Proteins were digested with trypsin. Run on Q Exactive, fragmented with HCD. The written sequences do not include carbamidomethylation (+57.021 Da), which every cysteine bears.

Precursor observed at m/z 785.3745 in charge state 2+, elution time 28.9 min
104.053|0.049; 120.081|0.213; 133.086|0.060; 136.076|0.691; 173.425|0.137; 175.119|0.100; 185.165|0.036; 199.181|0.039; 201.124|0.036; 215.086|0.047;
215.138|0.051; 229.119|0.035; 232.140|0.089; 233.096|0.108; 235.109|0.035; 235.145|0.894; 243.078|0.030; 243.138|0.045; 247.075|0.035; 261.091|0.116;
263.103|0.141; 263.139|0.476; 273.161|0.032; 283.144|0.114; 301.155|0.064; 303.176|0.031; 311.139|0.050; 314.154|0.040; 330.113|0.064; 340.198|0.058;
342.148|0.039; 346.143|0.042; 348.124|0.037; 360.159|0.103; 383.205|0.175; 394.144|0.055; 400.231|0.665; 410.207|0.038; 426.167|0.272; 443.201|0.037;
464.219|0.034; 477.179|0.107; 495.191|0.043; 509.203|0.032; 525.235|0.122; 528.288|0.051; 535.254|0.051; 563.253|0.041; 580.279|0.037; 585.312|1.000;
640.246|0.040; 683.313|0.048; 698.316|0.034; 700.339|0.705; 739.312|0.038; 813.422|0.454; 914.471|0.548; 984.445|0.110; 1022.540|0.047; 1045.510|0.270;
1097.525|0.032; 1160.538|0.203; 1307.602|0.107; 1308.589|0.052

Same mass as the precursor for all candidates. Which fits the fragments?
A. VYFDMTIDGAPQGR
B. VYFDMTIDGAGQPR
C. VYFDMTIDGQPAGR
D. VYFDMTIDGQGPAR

Chosen: C (VYFDMTIDGQPAGR). b and y ions matched: 13 for A, 13 for B, 15 for C and 13 for D.

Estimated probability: 0.99
Interpreted peaks:
Imm-M: 104.053
Imm-F: 120.081
Imm-Y: 136.076
y1: 175.119
internal-ID-CO: 201.124
internal-MT-H2O: 215.086
internal-TI: 215.138
internal-ID: 229.119
y2: 232.140
internal-MT: 233.096
internal-FD-CO: 235.109
a2: 235.145
internal-DM: 247.075
internal-FD: 263.103
b2: 263.139
internal-YF-CO: 283.144
y3: 303.176
internal-YF: 311.139
internal-DMT-H2O: 330.113
internal-DMT: 348.124
y4-NH3: 383.205
internal-FDM: 394.144
y4: 400.231
b3: 410.207
internal-YFD: 426.167
internal-FDMT: 495.191
b4: 525.235
y5: 528.288
y6: 585.312
y7-NH3: 683.313
y7: 700.339
b6-H2O: 739.312
y8: 813.422
y9: 914.471
y10: 1045.510
y11: 1160.538
y12: 1307.602